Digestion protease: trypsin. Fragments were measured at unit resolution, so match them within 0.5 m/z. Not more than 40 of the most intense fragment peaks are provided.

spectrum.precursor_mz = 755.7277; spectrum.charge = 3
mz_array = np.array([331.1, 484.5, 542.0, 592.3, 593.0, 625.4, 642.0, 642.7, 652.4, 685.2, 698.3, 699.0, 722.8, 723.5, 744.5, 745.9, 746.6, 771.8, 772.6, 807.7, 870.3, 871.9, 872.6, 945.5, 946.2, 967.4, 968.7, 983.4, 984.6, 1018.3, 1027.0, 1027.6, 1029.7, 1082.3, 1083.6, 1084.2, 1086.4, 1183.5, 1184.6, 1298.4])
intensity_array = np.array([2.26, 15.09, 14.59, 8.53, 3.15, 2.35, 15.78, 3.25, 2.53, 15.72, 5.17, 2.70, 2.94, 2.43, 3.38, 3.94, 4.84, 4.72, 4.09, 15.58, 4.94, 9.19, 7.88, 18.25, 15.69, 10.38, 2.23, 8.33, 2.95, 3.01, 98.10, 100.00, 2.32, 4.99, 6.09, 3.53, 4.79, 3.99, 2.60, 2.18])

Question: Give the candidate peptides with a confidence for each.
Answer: VLYFEAFLVTDPGSTPMIHK, very strong

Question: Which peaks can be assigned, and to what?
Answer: y9(2+) = 484.5 | y11(2+) or b10(2+) = 592.3 | y12(2+) = 642.0 | y18(3+) = 685.2 | y14(2+) = 771.8 | y15(2+) = 807.7 | y16(2+) = 871.9 | y17(2+) = 945.5 | y9 = 967.4 | b8 = 983.4 | y18(2+) = 1027.0 | y10 = 1082.3 | y19(2+) = 1083.6

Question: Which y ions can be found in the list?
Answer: y9, y10, y12, y14, y15, y16, y17, y18 and y19.

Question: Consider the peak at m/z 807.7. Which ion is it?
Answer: The signal at m/z 807.7 is annotated y15(2+): the last 15 residues (AFLVTDPGSTPMIHK), charge 2+.

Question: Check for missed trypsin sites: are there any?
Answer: Zero.